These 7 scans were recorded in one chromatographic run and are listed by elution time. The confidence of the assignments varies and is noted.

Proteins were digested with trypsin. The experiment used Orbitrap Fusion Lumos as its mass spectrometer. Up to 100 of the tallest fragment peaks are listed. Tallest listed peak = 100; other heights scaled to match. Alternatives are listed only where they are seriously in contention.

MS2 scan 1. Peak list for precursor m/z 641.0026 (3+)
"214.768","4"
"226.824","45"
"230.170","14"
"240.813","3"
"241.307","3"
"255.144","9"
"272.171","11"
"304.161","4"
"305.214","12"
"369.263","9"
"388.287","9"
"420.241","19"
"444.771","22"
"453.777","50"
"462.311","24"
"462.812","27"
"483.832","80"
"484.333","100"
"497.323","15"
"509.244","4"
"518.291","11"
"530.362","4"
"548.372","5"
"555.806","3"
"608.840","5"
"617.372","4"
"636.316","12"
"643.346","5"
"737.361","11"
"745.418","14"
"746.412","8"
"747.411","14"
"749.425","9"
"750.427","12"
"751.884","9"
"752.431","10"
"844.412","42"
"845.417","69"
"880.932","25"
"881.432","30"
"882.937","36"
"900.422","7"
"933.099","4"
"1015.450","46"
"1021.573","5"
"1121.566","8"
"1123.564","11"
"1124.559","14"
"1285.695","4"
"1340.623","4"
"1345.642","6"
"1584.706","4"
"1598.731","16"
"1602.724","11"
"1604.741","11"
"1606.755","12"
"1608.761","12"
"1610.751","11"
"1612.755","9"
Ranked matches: {"(tmtpro)-DSETYDW(ox)K(tmtpro)PR": "75%", "anything else": "25%"}
Peak identities: y2-NH3 = 255.144 | y2 = 272.171 | tag ion = 305.214 | b1 = 420.241 | y4^2+ = 453.777 | b3 = 636.316 | y7^2+ = 643.346 | b4 = 737.361 | b5 = 900.422 | b6 = 1015.450 | y5 = 1021.573 | y7 = 1285.695

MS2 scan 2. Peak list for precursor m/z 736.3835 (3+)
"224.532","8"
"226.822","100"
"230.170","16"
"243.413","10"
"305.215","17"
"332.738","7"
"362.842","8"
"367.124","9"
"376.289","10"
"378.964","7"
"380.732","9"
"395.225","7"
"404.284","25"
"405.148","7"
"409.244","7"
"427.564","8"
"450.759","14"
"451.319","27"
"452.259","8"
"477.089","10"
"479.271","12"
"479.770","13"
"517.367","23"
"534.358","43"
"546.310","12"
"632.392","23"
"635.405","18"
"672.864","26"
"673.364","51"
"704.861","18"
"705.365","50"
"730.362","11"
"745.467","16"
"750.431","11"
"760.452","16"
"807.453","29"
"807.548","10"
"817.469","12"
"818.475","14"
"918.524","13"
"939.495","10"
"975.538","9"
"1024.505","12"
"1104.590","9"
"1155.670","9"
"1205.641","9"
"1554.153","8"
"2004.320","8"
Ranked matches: {"(tmtpro)-VIDQGTGETMGDM(ox)TK(tmtpro)": "45%", "(tmtpro)-VIDQGTGETM(ox)GDMTK(tmtpro)": "40%"}
Peak identities under the best match: tag ion = 305.215 | a1 = 376.289 | b1 = 404.284 | y1 = 451.319 | b2 = 517.367 | y2-H2O = 534.358 | b3 = 632.392 | y3-CH4SO = 635.405 | precursor-H2O^3+ = 730.362 | y4-CH4SO = 750.431 | b4 = 760.452 | y5-CH4SO = 807.453 | b5 = 817.469 | b6 = 918.524 | b7 = 975.538 | b8 = 1104.590 | b9 = 1205.641

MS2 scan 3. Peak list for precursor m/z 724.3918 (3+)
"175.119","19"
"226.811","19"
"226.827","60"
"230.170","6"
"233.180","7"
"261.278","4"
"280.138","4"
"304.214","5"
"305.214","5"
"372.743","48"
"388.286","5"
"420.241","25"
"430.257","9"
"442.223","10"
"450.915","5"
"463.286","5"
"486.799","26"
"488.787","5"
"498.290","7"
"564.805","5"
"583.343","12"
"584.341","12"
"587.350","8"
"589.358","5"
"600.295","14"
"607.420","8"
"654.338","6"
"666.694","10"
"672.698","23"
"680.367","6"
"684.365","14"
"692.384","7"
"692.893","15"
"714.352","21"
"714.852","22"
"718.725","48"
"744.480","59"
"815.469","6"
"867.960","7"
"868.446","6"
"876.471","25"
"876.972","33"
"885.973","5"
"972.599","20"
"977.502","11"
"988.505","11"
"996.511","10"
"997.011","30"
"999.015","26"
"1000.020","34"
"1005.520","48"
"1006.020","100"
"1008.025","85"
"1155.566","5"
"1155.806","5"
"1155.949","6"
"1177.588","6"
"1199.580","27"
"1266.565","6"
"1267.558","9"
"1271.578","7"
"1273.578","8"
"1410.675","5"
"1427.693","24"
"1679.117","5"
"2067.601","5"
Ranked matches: {"(tmtpro)-DASGTINVDIDHK(tmtpro)R and a sodium ion in place of a proton (+21.982 Da), position not fixed by the fragments": "40%", "anything else": "60%"}
Peak identities: y1 = 175.119 | y2^2+ = 304.214 | tag ion = 305.214 | y3^2+ = 372.743 | b1 = 420.241 | y4^2+ = 430.257 | a2 = 463.286 | y5^2+ = 486.799 | y2 = 607.420 | precursor-NH3^3+ = 718.725 | y3 = 744.480 | y13-NH3^2+ = 867.960 | y13^2+ = 876.471 | y13^2+ isotope = 876.972 | y5 = 972.599 | b9 = 1199.580 | b11-NH3 = 1410.675 | b11 = 1427.693

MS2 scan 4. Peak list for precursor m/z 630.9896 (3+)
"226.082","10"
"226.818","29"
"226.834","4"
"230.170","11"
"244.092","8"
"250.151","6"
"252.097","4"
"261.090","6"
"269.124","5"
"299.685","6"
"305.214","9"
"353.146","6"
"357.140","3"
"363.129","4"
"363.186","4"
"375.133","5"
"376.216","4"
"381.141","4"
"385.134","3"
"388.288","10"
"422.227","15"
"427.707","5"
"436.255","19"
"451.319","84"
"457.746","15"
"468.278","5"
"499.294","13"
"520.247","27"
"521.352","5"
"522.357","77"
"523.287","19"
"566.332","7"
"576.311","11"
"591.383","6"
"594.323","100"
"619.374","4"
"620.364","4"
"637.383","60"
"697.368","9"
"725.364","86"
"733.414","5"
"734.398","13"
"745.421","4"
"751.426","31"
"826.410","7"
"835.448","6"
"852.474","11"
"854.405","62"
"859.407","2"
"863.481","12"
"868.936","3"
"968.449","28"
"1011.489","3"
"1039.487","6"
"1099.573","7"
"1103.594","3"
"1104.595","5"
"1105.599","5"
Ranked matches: {"(tmtpro)-MSAMENATNN(deam)AK(tmtpro)": "99%"}
Peak identities: int EN-H2O = 226.082 | int EN = 244.092 | int ME = 261.090 | tag ion = 305.214 | int MEN = 375.133 | y4^2+ = 376.216 | b1 = 436.255 | y1 = 451.319 | y2 = 522.357 | b2 = 523.287 | a3 = 566.332 | b3-H2O = 576.311 | b3 = 594.323 | y3-H2O = 619.374 | y3 = 637.383 | a4 = 697.368 | b4 = 725.364 | y4-H2O = 733.414 | y4-NH3 = 734.398 | y4 = 751.426 | a5 = 826.410 | y5-NH3 = 835.448 | y5 = 852.474 | b5 = 854.405 | b6 = 968.449 | a7 = 1011.489 | b7 = 1039.487

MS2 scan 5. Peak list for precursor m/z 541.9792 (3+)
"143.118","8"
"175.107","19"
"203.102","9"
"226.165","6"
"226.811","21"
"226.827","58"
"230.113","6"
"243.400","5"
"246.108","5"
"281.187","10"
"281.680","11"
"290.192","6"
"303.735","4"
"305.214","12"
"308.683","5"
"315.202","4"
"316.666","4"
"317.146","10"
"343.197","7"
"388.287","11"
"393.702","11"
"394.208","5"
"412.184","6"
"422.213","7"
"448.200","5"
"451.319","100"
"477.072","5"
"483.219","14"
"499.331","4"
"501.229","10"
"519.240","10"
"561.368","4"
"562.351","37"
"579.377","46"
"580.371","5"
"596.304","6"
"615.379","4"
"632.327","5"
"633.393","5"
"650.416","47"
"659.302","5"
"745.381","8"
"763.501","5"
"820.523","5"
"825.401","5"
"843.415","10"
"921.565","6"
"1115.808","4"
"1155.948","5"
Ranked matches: {"TTSSAAIATGLAQK(tmtpro)": "99%"}
Peak identities: a2 = 175.107 | b2 = 203.102 | y1^2+ = 226.165 | int SAA = 230.113 | int SSA = 246.108 | y2-NH3^2+ = 281.680 | y2^2+ = 290.192 | tag ion = 305.214 | int SSAA = 317.146 | int SAAI = 343.197 | b5 = 448.200 | y1 = 451.319 | b6-H2O = 501.229 | b6 = 519.240 | y2-H2O = 561.368 | y2-NH3 = 562.351 | y2 = 579.377 | y10-H2O^2+ = 615.379 | b7 = 632.327 | y3-NH3 = 633.393 | y3 = 650.416 | y4 = 763.501 | y5 = 820.523 | b10-H2O = 843.415 | y6 = 921.565

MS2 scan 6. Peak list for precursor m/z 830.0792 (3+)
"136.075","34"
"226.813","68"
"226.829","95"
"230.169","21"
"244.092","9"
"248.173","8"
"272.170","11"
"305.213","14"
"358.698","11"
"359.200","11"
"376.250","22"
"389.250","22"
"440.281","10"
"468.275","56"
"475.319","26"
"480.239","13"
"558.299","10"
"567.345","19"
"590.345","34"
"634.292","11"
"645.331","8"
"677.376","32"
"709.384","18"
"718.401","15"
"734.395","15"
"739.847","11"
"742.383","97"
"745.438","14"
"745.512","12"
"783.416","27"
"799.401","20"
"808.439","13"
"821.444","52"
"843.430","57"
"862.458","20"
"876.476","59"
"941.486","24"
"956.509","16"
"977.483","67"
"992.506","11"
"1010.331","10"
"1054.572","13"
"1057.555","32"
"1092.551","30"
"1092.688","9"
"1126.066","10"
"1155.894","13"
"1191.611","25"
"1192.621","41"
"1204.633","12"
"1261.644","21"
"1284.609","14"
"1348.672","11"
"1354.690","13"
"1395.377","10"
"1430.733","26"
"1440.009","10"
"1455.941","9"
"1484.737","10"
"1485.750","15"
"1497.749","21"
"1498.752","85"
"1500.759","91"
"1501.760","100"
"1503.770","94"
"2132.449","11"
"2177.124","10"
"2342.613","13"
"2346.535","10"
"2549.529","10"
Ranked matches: {"(tmtpro)-AVDSGQDYSGFTLTPSAQSPR": "99%"}
Peak identities: immonium Y = 136.075 | y2 = 272.170 | tag ion = 305.213 | y3 = 359.200 | b1 = 376.250 | b2 = 475.319 | y5 = 558.299 | b3 = 590.345 | y6 = 645.331 | b4 = 677.376 | b5 = 734.395 | y7 = 742.383 | y8 = 843.430 | b6 = 862.458 | y9 = 956.509 | b7 = 977.483 | y10 = 1057.555 | y11 = 1204.633 | y12 = 1261.644 | b10 = 1284.609 | y13 = 1348.672

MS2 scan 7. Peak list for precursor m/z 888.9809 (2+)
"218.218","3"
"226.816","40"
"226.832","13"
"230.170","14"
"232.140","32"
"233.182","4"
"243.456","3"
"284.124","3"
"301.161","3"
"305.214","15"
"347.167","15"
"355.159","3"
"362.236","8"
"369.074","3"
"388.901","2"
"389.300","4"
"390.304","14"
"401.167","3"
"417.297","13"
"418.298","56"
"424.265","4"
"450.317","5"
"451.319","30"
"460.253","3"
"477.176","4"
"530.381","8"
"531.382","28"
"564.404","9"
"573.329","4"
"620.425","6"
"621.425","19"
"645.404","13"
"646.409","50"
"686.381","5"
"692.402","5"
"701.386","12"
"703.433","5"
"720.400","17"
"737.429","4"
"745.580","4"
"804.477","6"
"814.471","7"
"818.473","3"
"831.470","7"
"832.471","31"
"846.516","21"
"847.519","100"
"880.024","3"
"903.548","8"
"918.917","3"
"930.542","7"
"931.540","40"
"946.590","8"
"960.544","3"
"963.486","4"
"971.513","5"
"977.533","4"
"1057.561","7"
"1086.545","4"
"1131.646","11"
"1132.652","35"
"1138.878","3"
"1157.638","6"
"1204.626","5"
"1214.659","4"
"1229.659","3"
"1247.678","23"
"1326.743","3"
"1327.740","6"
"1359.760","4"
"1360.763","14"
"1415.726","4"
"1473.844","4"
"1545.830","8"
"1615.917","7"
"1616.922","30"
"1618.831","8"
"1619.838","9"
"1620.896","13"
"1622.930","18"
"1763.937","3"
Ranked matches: {"(tmtpro)-GPGGQIGADFIIN(deam)GR": "90%"}
Peak identities: y2 = 232.140 | tag ion = 305.214 | y3 = 347.167 | b1 = 362.236 | y4 = 460.253 | b4 = 573.329 | b5 = 701.386 | y6 = 720.400 | b6 = 814.471 | y9 = 963.486 | b9 = 1057.561 | b10 = 1204.626 | y14 = 1415.726 | b13 = 1545.830